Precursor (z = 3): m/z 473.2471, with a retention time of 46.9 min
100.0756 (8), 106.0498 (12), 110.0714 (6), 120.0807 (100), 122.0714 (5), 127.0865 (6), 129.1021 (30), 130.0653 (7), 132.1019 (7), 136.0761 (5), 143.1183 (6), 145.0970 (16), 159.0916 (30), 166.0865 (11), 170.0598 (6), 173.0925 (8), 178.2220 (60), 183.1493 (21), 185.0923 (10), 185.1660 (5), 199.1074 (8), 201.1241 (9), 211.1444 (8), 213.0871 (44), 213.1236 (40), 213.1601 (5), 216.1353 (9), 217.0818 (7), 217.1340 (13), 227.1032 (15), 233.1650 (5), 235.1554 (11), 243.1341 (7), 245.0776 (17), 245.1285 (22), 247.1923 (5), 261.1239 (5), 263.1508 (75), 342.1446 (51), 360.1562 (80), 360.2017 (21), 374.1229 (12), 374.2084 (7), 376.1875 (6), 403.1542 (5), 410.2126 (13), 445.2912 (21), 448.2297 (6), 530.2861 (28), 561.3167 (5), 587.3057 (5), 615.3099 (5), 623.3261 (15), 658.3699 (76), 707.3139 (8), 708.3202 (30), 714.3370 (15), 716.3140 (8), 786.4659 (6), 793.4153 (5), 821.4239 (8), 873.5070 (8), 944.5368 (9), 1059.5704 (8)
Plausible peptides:
1. ATWDASKPLSWR: high, 99%
PTMs: none
Molecular formula: C65H96N18O18
Calculated monoisotopic mass: 1416.7150 Da
Precursor error: +3.2 ppm
Backbone bonds with an ion: 8 of 11
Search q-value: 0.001
Measured neutral mass: 1416.719 Da
Residues the ladder does not order: A1-T2, S10-R12
Fragment matches:
- y3+, 448.2297
- y4+, 561.3167
- y5+, 658.3699
- y6+, 786.4659
- y7+, 873.5070
- y8+, 944.5368
- y9+, 1059.5704
- y9++, 530.2861
- y10++, 623.3261
- b2+, 173.0925
- a2+, 145.0970
- Imm-W, 159.0916

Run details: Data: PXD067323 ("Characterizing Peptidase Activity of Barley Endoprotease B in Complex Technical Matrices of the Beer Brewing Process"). Organisms in this study: Hordeum vulgare subsp. vulgare and Komagataella phaffii. Protease treatment was omitted before the peptides were measured. MS instrument: Orbitrap Fusion Lumos | fragmentation: HCD.